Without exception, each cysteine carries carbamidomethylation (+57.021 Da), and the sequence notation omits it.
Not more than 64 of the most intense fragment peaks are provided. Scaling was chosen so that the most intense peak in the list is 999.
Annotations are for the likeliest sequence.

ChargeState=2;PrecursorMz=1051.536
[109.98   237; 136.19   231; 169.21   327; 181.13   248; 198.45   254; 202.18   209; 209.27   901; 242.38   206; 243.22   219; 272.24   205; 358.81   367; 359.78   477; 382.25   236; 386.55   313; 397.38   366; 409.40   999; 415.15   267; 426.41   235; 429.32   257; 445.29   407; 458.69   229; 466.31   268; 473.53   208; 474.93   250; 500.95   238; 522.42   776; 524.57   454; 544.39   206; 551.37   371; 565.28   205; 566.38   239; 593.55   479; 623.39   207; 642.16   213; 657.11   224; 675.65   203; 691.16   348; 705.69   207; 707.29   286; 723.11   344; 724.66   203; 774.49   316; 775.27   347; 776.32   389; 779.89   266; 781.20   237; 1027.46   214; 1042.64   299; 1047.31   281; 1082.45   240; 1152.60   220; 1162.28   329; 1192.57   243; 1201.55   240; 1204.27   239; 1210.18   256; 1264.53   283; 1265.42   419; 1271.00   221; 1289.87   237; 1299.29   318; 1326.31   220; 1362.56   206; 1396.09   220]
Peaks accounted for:
181.13 a2
209.27 b2
409.40 y3 or b4
466.31 y4
522.42 b5
565.28 y5 or a6
593.55 b6
707.29 b7
1042.64 parent-H2O(2+)
1396.09 y13
Possible sequences:
* HAAEIANMSLDILSAVGSFR - 0.90
PTMs: none | Calculated monoisotopic mass: 2101.0626 Da | Bond coverage: 5 of 19 | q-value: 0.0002 | Source protein: Retinal guanylyl cyclase 1 (Gucy2e, P52785) | Protein's organism: Mus musculus | Order not shown by the fragments: H1-A2, A3-I5, M8-V16, G17-R20

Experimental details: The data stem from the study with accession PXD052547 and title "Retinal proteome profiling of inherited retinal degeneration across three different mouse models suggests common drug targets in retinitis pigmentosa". Derived from Mus musculus. Sample conditions: material: retina; genotype: RhoP23H/WT heterozygous; health: retinitis pigmentosa model (autosomal dominant). The digestion used trypsin. The measurements used Orbitrap Fusion Lumos as the mass spectrometer and HCD for fragmentation. Fragment tolerance: 0.5 m/z.